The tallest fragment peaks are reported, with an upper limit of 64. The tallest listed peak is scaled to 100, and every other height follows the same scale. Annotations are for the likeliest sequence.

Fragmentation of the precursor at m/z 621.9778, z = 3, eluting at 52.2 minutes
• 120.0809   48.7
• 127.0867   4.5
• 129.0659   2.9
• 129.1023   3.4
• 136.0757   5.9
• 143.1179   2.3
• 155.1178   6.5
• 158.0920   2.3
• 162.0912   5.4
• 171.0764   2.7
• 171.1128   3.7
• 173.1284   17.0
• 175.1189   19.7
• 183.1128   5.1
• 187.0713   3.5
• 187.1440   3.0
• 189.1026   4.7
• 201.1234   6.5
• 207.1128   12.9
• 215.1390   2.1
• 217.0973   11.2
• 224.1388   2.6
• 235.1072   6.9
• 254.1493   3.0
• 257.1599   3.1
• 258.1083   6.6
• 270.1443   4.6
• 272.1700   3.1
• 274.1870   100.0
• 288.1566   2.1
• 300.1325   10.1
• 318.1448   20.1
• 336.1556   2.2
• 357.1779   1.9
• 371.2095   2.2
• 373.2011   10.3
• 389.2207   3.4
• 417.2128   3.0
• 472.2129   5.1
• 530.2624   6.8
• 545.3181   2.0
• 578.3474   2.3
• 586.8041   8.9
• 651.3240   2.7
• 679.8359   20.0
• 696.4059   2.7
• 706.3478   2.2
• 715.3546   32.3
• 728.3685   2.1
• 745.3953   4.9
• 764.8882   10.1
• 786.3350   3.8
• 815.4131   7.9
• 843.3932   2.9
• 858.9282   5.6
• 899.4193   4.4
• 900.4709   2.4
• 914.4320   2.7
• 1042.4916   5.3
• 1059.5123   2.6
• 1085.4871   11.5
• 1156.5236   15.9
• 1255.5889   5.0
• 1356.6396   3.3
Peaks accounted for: {"120.0809": "immonium F", "129.0659": "internal AG", "143.1179": "internal VA-CO", "158.0920": "y1-NH3+", "171.1128": "internal VA", "173.1284": "internal TV-CO", "175.1189": "y1+", "183.1128": "internal TV-H2O", "187.0713": "internal GE", "201.1234": "internal TV", "207.1128": "a2+", "217.0973": "b2-H2O+", "235.1072": "b2+", "257.1599": "y2-NH3+", "258.1083": "internal AGE", "270.1443": "internal STV-H2O", "274.1870": "y2+", "288.1566": "internal STV", "318.1448": "b3-H2O+", "336.1556": "b3+", "357.1779": "internal VAGE", "373.2011": "y6++", "417.2128": "b4-H2O+", "472.2129": "internal DAER", "530.2624": "y10++", "545.3181": "y4+", "586.8041": "y11++", "651.3240": "y12++", "679.8359": "y13++", "706.3478": "y14-H2O++", "715.3546": "y14++", "728.3685": "y6-NH3+", "745.3953": "y6+", "764.8882": "y15++", "815.4131": "y16++", "843.3932": "y7-NH3+", "858.9282": "y17++", "914.4320": "y8-NH3+", "1042.4916": "y10-NH3+", "1059.5123": "y10+"}
Suggested sequence: FSTVAGELGAADAERDVR, 0.99
Mods: none; Precursor mass error: -0.4 ppm; Explained intensity: 79%; Backbone bonds with an ion: 12 of 17; Protein match: Catalase (PTSG_08456, F2UJR4); Position in protein: 211-228; Taxon: Salpingoeca rosetta; Observed mass: 1862.912 Da

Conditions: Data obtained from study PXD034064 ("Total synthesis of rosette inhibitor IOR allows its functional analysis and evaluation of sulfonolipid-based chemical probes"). Digested with trypsin.